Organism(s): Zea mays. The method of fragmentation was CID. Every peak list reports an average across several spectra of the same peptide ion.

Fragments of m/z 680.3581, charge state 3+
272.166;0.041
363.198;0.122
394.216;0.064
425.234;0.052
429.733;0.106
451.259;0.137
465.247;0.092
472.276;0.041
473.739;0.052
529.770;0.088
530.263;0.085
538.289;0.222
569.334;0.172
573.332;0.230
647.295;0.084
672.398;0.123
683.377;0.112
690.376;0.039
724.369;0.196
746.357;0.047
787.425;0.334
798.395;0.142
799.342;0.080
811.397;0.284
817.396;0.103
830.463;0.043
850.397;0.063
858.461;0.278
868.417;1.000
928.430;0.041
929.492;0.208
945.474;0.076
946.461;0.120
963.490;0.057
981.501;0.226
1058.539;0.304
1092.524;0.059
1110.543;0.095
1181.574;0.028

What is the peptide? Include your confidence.
PPPAPLVDAAELGSWSLYR
Estimated confidence: 99%

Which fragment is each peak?
363.198: b4, 425.234: PLVD internal, 451.259: y3, 538.289: y4, 573.332: b6, 672.398: b7, 724.369: y5, 787.425: b8, 811.397: y6, 830.463: a9, 850.397: y7-H2O, 858.461: b9, 868.417: y7, 929.492: b10, 963.490: y8-H2O, 981.501: y8, 1058.539: b11, 1092.524: y9-H2O, 1110.543: y9, 1181.574: y10

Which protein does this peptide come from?
Aquaporin PIP2-2 (PIP2-2, Q9ATM8), residues 24 to 42.

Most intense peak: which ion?
m/z 868.417 is y7: the last 7 residues (GSWSLYR), charge 1+.

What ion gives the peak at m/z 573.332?
The signal at m/z 573.332 corresponds to b6, namely the first 6 residues (PPPAPL), charge 1+.

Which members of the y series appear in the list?
y3, y4, y5, y6, y7, y8, y9 and y10.